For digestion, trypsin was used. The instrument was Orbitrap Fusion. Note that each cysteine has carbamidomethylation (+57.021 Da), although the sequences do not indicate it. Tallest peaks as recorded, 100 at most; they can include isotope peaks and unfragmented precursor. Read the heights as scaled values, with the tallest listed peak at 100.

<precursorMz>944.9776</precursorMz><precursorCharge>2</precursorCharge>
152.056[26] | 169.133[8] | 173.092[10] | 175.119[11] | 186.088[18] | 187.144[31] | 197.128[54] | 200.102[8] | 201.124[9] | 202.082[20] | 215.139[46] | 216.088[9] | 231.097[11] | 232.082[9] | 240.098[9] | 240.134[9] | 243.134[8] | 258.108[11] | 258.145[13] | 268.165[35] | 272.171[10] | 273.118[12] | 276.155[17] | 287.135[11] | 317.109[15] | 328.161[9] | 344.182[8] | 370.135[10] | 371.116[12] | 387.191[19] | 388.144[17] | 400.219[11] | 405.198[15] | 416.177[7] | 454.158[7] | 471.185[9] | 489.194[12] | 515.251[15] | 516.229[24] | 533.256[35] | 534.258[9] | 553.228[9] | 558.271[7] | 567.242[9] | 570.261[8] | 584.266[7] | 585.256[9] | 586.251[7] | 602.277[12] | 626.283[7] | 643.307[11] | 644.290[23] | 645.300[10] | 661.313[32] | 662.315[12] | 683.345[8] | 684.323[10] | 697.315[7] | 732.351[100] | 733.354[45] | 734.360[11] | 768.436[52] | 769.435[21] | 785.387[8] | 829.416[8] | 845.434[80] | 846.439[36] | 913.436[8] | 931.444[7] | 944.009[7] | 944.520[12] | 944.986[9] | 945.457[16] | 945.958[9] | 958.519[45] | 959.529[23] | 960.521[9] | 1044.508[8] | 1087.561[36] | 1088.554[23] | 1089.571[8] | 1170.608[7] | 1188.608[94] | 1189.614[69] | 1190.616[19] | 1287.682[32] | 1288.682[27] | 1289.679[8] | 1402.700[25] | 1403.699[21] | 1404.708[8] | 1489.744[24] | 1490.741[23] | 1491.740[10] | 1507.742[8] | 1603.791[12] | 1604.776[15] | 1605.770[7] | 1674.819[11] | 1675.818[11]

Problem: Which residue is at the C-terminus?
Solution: Lysine (K).

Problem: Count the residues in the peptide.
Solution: The peptide is 17 residues long.

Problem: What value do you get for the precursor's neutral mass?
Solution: The calculation (m/z − 1.00728) × 2 returns 1887.941 Da.

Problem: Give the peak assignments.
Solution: 276.155 y2 +EK; 405.198 y3 +E; 533.256 y4 +Q; 661.313 y5 +Q; 732.351 y6 +A; 845.434 y7 +I; 958.519 y8 +I; 1087.561 y9 +E; 1188.608 y10 +T; 1287.682 y11 +V; 1402.700 y12 +D; 1489.744 y13 +S; 1603.791 y14 +N; 1674.819 y15 +A; 215.139 b2 +LT; 400.219 b4 +AN; 602.277 b6 +SD; 931.444 b9 +VTE; 258.145 y2-H2O; 387.191 y3-H2O; 515.251 y4-H2O; 516.229 y4-NH3; 643.307 y5-H2O; 644.290 y5-NH3; 1170.608 y10-H2O; 197.128 b2-H2O; 268.165 b3-H2O; 584.266 b6-H2O; 585.256 b6-NH3; 684.323 b7-NH3; 187.144 a2; 173.092 int. TA; 186.088 int. AN; 200.102 int. AQ; 201.124 int. VT; 202.082 int. NS; 231.097 int. TE; 240.098 int. QE-H2O; 243.134 int. EI; 258.108 int. QE; 273.118 int. ANS; 287.135 int. TAN; 317.109 int. NSD; 328.161 int. AQQ; 344.182 int. TEI; 388.144 int. ANSD; 416.177 int. NSDV; 534.258 y4 13C; 662.315 y5 13C; 733.354 y6 13C; 734.360 y6 13C2; 846.439 y7 13C; 959.529 y8 13C; 1189.614 y10 13C; 1190.616 y10 13C2; 1288.682 y11 13C; 1289.679 y11 13C2; 1403.699 y12 13C; 1404.708 y12 13C2; 1490.741 y13 13C; 1491.740 y13 13C2; 1675.818 y15 13C

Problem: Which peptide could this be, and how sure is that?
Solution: LTANSDVTEIIAQQEEK
Est. probability: 0.99
Other possibilities: none found

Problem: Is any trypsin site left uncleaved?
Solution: No.